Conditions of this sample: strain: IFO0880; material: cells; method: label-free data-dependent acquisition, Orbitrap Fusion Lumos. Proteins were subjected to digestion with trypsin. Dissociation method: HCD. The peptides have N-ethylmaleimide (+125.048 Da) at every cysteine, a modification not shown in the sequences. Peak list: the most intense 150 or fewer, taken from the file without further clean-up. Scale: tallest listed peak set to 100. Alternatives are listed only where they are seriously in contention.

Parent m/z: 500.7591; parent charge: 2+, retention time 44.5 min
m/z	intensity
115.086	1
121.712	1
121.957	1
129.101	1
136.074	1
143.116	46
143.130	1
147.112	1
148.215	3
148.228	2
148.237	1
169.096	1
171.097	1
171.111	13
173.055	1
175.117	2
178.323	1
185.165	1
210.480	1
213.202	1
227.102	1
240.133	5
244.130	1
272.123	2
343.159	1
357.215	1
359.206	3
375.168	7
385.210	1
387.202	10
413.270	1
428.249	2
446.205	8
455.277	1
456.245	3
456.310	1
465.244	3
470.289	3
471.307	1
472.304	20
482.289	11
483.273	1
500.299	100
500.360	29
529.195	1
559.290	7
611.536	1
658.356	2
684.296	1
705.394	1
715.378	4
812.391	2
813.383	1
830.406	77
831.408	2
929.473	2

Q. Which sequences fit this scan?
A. AVN[Deamidated]GVIACK (confident, 99%)

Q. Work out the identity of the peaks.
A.
830.406	y7
143.116	a2
171.111	b2
446.205	y3
559.290	y4
375.168	y2
715.378	y6
465.244	y8^2
272.123	internal VN[Deamidated]G
831.408	y7 isotope
658.356	y5
929.473	y8
385.210	internal N[Deamidated]GVI
813.383	y7-NH3
343.159	b4
147.112	y1
129.101	y1-H2O
173.055	internal N[Deamidated]G

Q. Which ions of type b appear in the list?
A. b2 and b4.